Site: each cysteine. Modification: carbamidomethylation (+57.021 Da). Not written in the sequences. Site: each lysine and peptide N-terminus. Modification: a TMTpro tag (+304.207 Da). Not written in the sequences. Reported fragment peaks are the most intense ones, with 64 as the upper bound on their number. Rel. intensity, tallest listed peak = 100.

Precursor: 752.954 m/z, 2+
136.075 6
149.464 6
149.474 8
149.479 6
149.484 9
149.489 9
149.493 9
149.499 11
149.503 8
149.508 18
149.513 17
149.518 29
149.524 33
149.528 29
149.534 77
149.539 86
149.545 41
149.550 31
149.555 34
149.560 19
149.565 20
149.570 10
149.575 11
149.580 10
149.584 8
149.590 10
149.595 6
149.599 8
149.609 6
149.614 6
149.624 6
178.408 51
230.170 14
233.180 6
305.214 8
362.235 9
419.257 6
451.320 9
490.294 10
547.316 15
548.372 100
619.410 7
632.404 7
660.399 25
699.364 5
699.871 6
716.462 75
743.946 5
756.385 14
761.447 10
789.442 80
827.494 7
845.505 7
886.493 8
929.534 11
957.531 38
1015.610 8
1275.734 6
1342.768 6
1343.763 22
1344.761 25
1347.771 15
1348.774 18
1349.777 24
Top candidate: GGAGLEPAPK
Conf.: 0.99
PTMs: only the fixed ones | Chemical formula: C55[13C]14H115N13[15N]4O19 | Share of listed intensity explained: 36% | Cleavages seen: 9 of 9 | Taxon: Homo sapiens | Residues whose order the peaks leave open: none
Assignments:
136.075 6 ?
149.464 6 ?
149.474 8 ?
149.479 6 ?
149.484 9 ?
149.489 9 ?
149.493 9 ?
149.499 11 ?
149.503 8 ?
149.508 18 ?
149.513 17 ?
149.518 29 ?
149.524 33 ?
149.528 29 ?
149.534 77 ?
149.539 86 ?
149.545 41 ?
149.550 31 ?
149.555 34 ?
149.560 19 ?
149.565 20 ?
149.570 10 ?
149.575 11 ?
149.580 10 ?
149.584 8 ?
149.590 10 ?
149.595 6 ?
149.599 8 ?
149.609 6 ?
149.614 6 ?
149.624 6 ?
178.408 51 ?
230.170 14 ?
233.180 6 ?
305.214 8 cleaved tag
362.235 9 b(1)
419.257 6 b(2)
451.320 9 y(1)
490.294 10 b(3)
547.316 15 b(4)
548.372 100 y(2)
619.410 7 y(3)
632.404 7 a(5)
660.399 25 b(5)
699.364 5 ?
699.871 6 ?
716.462 75 y(4)
743.946 5 precursor-H2O^2
756.385 14 ?
761.447 10 a(6)
789.442 80 b(6)
827.494 7 y(5)-H2O
845.505 7 y(5)
886.493 8 b(7)
929.534 11 a(8)
957.531 38 b(8)
1015.610 8 y(7)
1275.734 6 ?
1342.768 6 ?
1343.763 22 ?
1344.761 25 ?
1347.771 15 ?
1348.774 18 ?
1349.777 24 ?

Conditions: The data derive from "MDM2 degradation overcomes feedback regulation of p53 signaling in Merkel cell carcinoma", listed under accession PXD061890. Taxon: Homo sapiens. The digesting enzyme was trypsin. The mass spectrometer used was Orbitrap Fusion Lumos, with HCD as the fragmentation method.